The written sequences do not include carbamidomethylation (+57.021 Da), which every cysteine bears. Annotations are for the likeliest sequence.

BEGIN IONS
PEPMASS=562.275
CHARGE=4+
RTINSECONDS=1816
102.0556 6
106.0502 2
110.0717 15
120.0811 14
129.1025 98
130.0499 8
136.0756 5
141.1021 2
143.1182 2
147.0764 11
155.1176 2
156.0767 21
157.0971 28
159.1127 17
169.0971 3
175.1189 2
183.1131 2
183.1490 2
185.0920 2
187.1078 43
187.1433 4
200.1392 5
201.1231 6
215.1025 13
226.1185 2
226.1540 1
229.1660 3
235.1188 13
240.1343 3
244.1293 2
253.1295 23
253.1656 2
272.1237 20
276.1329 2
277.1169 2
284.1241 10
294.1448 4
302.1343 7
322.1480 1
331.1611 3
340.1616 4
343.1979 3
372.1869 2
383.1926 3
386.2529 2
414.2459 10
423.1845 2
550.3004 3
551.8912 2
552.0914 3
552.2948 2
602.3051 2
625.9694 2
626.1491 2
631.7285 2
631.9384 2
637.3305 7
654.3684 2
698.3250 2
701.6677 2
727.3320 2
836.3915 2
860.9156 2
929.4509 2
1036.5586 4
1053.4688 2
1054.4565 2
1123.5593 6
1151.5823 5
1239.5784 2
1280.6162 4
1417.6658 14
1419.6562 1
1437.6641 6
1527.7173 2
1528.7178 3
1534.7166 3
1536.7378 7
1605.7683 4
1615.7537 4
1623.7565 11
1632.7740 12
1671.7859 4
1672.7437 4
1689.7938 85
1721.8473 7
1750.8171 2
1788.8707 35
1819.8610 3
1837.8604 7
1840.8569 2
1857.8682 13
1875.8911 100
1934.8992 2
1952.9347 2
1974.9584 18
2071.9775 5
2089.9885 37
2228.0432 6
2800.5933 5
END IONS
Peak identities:
156.0767,y1
253.1295,y2
340.1616,y3
550.3004,y5
637.3305,y6
1036.5586,y9
1151.5823,y10
1280.6162,y11
1632.7740,y14
1689.7938,y15
1788.8707,y16
1875.8911,y17
625.9694,y17^3+
1974.9584,y18
2089.9885,y19
157.0971,b2
272.1237,b3
235.1188,y2-H2O
322.1480,y3-H2O
1527.7173,y13-H2O
1528.7178,y13-NH3
1615.7537,y14-NH3
1671.7859,y15-H2O
836.3915,y15-H2O^2+
1857.8682,y17-H2O
929.4509,y17-H2O^2+
2071.9775,y19-H2O
129.1025,a2
244.1293,a3
159.1127,int(VS-CO)
169.0971,int(VS-H2O)
183.1131,int(IS-H2O)
185.0920,int(SP)
187.1078,int(VS)
201.1231,int(IS)
215.1025,int(VD)
284.1241,int(DVS-H2O)
302.1343,int(DVS)
331.1611,int(KDS)
343.1979,int(VSVG)
372.1869,int(VGSQ)
102.0556,E immonium
110.0717,H immonium
Candidate: GVDVSVGSQHEDRKDSPISPH
Posterior probability: 99%
Modified residues: none | Molecular formula: C93H148N30O35 | Calculated mass: 2245.0723 Da | Cleavages seen: 14 of 20 | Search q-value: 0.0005 | Protein: Lipopolysaccharide-responsive and beige-like anchor protein (Lrba, Q9ESE1) | Location: 964-984 | Protein's organism: Mus musculus | Residues whose order the peaks leave open: G1-V2, S8-H10, R13-D15, P17-I18

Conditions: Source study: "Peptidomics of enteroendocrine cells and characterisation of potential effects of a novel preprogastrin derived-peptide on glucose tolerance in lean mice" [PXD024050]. Sampled organism(s): Mus musculus. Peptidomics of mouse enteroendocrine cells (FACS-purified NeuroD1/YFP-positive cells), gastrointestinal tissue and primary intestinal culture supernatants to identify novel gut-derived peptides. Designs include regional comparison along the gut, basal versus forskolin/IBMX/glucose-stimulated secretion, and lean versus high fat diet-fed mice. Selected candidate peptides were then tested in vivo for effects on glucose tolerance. No protease was added before measurement. Tandem mass spectra were obtained on Q Exactive.